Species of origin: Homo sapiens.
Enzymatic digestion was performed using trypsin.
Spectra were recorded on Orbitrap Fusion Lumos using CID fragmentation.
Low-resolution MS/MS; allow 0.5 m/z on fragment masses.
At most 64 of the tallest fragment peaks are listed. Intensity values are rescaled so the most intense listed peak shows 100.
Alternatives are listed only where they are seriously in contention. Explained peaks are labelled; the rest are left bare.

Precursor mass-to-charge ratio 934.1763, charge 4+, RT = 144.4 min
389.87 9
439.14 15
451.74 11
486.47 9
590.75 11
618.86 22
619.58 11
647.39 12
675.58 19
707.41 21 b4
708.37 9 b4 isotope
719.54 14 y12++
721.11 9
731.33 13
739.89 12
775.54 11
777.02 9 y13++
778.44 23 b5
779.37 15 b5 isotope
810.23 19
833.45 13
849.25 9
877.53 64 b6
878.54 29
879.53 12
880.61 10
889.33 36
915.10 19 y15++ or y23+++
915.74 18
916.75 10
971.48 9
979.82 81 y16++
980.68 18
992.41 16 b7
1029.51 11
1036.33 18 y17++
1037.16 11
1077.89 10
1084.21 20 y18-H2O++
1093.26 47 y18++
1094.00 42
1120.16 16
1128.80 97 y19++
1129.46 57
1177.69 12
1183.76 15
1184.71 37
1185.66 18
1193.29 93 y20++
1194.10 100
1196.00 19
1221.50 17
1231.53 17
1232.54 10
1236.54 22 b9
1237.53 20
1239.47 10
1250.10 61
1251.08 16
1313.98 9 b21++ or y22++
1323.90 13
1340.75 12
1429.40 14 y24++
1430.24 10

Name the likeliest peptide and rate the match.
1. [TMT6plex]-ADYQAVDDEIEANLEEFDISEDDIDDGFRR 99%

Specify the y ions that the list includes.
y12, y13, y16, y17, y18, y19, y20 and y24.

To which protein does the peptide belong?
Calpain-2 catalytic subunit (CAPN2, P17655), residues 507 to 536.

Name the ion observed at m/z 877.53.
At m/z 877.53: b6, corresponding to the first 6 residues (ADYQAV), charge 1+.